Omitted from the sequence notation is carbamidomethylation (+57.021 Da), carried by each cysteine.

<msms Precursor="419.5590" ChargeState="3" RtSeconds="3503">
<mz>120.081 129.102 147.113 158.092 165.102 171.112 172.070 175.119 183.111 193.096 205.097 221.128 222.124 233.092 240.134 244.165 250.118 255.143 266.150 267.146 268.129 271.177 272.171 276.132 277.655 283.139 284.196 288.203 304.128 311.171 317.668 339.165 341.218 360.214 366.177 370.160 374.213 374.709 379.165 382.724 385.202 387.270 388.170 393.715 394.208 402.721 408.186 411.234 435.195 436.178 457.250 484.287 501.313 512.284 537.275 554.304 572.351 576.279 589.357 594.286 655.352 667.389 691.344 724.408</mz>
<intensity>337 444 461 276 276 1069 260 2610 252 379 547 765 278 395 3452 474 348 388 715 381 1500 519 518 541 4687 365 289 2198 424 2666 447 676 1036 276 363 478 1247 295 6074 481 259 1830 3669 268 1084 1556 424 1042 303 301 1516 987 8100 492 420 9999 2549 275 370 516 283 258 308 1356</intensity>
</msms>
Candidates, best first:
1. LDHLDPPQPPK	highly likely
Formula: C57H89N15O17
Calculated mass: 1255.6561 Da
Precursor mass error: -0.7 ppm
Explained intensity: 11%
Bond coverage: 7 of 10
Protein match: Protein-cysteine N-palmitoyltransferase HHAT-like protein (Hhatl, Q9D1G3)
Protein positions: 315-325
Observed mass: 1255.655 Da
Interpreted peaks:
147.113 → y1+
244.165 → y2+
341.218 → y3+
171.112 → y3++
366.177 → b3+
240.134 → b4++
594.286 → b5+
691.344 → b6+
129.102 → y1-H2O+
576.279 → b5-H2O+

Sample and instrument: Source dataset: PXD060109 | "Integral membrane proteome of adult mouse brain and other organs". The sample was sourced from Mus musculus. Recorded for this sample: genotype: wild type; material: skeletal muscle; extract: integral membrane fraction (carbonate-extracted); time: adult. Protease: trypsin.